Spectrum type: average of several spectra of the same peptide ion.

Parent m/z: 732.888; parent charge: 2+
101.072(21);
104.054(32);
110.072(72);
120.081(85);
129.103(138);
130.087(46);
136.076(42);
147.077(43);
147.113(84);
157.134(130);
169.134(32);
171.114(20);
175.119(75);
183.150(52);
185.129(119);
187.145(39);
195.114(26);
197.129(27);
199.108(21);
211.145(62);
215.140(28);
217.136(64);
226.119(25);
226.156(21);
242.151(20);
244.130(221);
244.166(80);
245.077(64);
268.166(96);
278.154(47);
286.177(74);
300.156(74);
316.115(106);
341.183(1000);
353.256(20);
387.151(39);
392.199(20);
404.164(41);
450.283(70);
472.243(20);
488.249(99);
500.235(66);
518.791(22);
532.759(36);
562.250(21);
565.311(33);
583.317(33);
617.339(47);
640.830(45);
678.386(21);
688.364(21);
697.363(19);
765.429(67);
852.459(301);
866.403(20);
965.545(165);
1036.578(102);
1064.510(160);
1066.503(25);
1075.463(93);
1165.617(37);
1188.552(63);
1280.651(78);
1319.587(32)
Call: ALDEAISSIDKFR, confident
Mods: none
Calculated monoisotopic mass: 1463.7620 Da
Cleavages seen: 10 of 12
Order not shown by the fragments: S8-I9, K11-F12
Ion assignments: 120.081 Imm-F, 157.134 a2, 175.119 y1, 185.129 b2, 300.156 b3, 316.115 internal DEA, 450.283 y3, 472.243 a5, 500.235 b5, 518.791 y9++, 565.311 y4, 583.317 y10++, 640.830 y11++, 688.364 y12-H2O++, 697.363 y12++, 765.429 y6, 852.459 y7, 965.545 y8, 1036.578 y9, 1165.617 y10, 1280.651 y11

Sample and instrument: Sample: Escherichia coli. Fragmentation type: HCD.